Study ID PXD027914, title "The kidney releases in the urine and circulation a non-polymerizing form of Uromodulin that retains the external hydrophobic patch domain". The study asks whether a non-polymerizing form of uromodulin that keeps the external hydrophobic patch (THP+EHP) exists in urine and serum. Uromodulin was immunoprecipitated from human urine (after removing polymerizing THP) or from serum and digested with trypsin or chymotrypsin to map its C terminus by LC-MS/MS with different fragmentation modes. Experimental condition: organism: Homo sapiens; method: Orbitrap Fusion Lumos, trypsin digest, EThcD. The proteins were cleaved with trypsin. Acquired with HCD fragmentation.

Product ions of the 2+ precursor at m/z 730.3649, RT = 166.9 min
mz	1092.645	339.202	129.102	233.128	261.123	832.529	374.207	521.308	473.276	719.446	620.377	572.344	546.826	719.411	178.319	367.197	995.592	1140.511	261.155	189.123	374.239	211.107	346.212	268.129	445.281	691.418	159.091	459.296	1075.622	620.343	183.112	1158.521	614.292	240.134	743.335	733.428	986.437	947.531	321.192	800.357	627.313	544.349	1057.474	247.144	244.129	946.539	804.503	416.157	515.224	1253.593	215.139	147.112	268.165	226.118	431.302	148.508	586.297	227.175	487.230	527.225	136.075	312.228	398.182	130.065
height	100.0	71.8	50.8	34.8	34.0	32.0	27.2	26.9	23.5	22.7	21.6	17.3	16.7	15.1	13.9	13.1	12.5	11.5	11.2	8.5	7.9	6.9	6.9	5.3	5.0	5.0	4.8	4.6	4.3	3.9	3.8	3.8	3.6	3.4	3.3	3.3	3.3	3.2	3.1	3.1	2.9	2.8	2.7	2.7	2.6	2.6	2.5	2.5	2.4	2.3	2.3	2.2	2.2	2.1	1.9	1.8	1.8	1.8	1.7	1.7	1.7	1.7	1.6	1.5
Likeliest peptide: WGGDVVEGWATLLG (confidence 0.90)
Chemical formula: C68H98N16O20 | Theoretical neutral mass: 1458.7143 Da | Precursor error: +0.6 ppm | Intensity explained: 8% | Backbone bonds with an ion: 9 of 13 | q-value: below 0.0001 | Neutral mass: 1458.715 Da | Residues the ladder does not order: W1-D4, L13-G14
Labelled peaks: 189.123 [y_2]; 416.157 [b_4]; 515.224 [b_5]; 614.292 [b_6]; 743.335 [b_7]; 800.357 [b_8]; 986.437 [b_9]; 1057.474 [b_10]; 1158.521 [b_11]; 1140.511 [b_11-H2O]; 1253.593 [b_12-H2O]; 487.230 [a_5]; 586.297 [a_6]; 159.091 [immonium W]